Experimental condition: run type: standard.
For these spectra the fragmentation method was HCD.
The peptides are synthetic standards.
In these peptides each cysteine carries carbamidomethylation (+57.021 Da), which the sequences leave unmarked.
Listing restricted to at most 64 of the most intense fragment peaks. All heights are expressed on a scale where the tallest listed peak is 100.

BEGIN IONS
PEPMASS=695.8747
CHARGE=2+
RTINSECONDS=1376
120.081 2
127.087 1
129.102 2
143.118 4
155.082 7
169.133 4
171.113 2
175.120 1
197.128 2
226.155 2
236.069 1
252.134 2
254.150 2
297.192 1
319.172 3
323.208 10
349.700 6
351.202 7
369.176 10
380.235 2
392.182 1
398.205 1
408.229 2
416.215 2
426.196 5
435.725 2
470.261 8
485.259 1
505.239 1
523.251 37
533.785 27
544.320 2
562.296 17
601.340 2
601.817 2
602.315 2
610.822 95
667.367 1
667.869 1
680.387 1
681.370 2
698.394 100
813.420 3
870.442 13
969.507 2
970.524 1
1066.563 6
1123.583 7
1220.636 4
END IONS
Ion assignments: 175.120 = y1+, 319.172 = y3+, 544.320 = y5+, 601.340 = y6+, 698.394 = y7+, 349.700 = y7++, 813.420 = y8+, 870.442 = y9+, 435.725 = y9++, 969.507 = y10+, 485.259 = y10++, 1066.563 = y11+, 533.785 = y11++, 1123.583 = y12+, 562.296 = y12++, 1220.636 = y13+, 610.822 = y13++, 667.367 = y14++, 171.113 = b2+, 680.387 = y7-H2O+, 681.370 = y7-NH3+, 398.205 = y8-H2O++, 601.817 = y13-H2O++, 602.315 = y13-NH3++, 143.118 = a2+, 127.087 = int PG-CO, 155.082 = int PG, 169.133 = int PV-CO, 197.128 = int PV, 226.155 = int PK, 252.134 = int PGP, 254.150 = int GPV, 351.202 = int PGPV, 369.176 = int PVGD, 523.251 = int PGPVGD, 667.869 = y14++ 13C
Shortlist:
1. GLPGPVGDPGPKGSR - high
Mods: none
Formula: C60H99N19O19
Precursor error: -1.2 ppm
Explained intensity: 91%
Neutral mass: 1389.735 Da
Order not shown by the fragments: P11-K12, G13-S14